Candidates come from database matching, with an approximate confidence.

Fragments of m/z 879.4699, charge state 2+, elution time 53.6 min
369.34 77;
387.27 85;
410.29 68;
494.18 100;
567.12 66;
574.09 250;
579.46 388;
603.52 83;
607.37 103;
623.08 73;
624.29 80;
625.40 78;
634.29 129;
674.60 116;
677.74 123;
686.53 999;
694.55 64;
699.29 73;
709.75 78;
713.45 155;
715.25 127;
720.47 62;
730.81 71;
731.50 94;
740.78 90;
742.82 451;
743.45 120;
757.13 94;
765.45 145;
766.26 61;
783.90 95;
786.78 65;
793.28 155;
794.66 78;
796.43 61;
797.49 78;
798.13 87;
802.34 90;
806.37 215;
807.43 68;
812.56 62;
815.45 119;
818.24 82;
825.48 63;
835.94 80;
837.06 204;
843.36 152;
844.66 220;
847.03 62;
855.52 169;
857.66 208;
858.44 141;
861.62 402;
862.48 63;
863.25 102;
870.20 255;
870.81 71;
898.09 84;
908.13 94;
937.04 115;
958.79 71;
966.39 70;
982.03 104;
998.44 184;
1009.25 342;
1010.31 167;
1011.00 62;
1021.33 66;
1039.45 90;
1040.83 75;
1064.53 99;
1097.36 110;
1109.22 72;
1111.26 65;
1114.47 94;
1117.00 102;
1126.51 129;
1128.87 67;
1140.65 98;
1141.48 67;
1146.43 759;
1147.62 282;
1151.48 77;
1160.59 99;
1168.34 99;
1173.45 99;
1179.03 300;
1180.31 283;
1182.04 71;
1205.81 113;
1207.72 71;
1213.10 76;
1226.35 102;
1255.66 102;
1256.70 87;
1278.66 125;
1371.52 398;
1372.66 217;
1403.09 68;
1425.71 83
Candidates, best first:
* GSEIPKHMLADVFSVK (high)
Molecular formula: C79H128N20O23S | Calculated mass: 1756.9182 Da | Mass error: +4.0 ppm | Share of listed intensity explained: 36% | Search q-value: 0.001 | Source protein: Translin-associated protein X (TSNAX, Q99598) | Location: 264-279 | Taxon: Homo sapiens | Measured neutral mass: 1756.925 Da
Marked peaks: y5 579.46, y7 +AD 765.45, y9 +ML 1009.25, y10 +H 1146.43, y12 +PK 1371.52, y12++ 686.53, y13++ +I 742.82, b4 387.27, b10 1064.53, b12 +DV 1278.66, b13 +F 1425.71, b8-NH3 863.25, a11 1151.48, parent-H2O++ 870.20, y7 isotope 766.26, y9 isotope 1010.31, y10 isotope 1147.62, y12 isotope 1372.66

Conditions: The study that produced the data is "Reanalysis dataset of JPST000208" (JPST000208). The sample under study is from Homo sapiens. Protein digestion was performed with trypsin. Acquisition instrument: LTQ Orbitrap Velos. The fragment scans are low resolution (about ±0.5 m/z).